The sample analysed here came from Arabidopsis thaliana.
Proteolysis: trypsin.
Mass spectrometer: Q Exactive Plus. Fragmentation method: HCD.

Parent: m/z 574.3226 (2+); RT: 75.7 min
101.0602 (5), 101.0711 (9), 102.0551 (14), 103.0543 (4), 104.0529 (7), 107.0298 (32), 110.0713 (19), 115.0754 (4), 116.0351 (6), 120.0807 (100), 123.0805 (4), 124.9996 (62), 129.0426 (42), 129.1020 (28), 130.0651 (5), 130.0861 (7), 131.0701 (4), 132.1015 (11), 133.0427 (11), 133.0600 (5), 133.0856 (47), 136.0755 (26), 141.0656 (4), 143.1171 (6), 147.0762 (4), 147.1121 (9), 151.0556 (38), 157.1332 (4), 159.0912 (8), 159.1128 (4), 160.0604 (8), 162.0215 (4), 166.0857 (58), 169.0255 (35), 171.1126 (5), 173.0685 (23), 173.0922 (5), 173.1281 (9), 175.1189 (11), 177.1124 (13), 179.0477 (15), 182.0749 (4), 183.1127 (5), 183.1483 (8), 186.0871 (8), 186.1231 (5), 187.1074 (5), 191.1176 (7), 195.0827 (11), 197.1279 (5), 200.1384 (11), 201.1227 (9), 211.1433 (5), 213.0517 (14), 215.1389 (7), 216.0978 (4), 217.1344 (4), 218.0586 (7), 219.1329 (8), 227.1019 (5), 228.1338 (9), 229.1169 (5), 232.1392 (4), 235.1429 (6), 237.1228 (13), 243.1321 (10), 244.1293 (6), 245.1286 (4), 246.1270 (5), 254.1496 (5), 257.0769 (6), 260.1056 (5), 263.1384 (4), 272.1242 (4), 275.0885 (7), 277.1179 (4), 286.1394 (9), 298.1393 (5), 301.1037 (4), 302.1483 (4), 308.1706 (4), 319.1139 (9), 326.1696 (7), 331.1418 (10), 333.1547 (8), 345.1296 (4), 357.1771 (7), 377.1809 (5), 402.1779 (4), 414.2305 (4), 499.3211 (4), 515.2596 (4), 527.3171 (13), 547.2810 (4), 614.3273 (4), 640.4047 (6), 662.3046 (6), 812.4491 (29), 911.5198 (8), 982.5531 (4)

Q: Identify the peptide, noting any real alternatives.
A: KGDLLLGDVAF (confident)

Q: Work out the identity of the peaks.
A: 120.0807 is imm(F); 166.0857 is y1; 186.1231 is b2; 237.1228 is y2; 272.1242 is int. GDV; 286.1394 is int. GDL; 414.2305 is b4; 499.3211 is a5; 527.3171 is b5; 640.4047 is b6; 812.4491 is b8; 911.5198 is b9; 982.5531 is b10

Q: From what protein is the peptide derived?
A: Mitochondrial outer membrane protein porin 1 (VDAC1, Q9SRH5), residues 48 to 58; number of other genes with the same peptide: 1.

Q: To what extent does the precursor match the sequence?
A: The m/z should be 574.3215 in theory, so the error is +1.9 ppm.

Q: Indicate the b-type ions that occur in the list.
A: b2, b4, b5, b6, b8, b9 and b10.

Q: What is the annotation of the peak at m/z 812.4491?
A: The peak at m/z 812.4491 belongs to b8, i.e. the first 8 residues (KGDLLLGD), charge 1+.